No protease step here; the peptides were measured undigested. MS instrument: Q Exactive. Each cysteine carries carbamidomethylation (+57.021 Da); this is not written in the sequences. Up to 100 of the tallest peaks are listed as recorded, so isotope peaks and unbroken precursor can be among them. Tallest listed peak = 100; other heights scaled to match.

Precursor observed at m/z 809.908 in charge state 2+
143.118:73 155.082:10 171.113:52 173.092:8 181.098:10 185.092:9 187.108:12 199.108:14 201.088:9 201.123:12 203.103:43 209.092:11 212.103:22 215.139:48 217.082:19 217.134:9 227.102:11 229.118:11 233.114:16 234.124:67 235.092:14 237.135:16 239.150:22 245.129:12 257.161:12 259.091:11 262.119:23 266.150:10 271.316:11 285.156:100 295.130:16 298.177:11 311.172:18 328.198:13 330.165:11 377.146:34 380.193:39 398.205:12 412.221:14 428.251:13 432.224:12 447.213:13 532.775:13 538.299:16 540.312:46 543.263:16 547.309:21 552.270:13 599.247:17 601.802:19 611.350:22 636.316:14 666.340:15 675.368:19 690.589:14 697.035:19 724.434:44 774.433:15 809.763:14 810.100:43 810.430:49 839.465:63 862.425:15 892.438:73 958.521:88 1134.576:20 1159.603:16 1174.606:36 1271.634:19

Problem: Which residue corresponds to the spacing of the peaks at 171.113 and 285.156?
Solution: The residue mass of asparagine (N) is 114.043, which matches the gap of 114.043.

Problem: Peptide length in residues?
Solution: 15 residues in total.

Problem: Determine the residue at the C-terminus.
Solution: Threonine, written T.

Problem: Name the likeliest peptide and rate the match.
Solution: GINFDNPSVQKALDT (99%)

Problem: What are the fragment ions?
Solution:
285.156	b3
958.521	y9
143.118	a2
171.113	b2
540.312	internal PSVQK
377.146	internal NFD
611.350	internal PSVQKA
547.309	y5
217.082	y2-H2O
1271.634	b12
675.368	y6
774.433	y7
636.316	b12++
412.221	internal PSVQ
235.092	y2
328.198	internal QKA
428.251	internal KALD
398.205	internal NPSV
432.224	b4
257.161	a3
330.165	y3-H2O

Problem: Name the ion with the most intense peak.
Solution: Peak at m/z 285.156, assigned b3: the first 3 residues (GIN), charge 1+.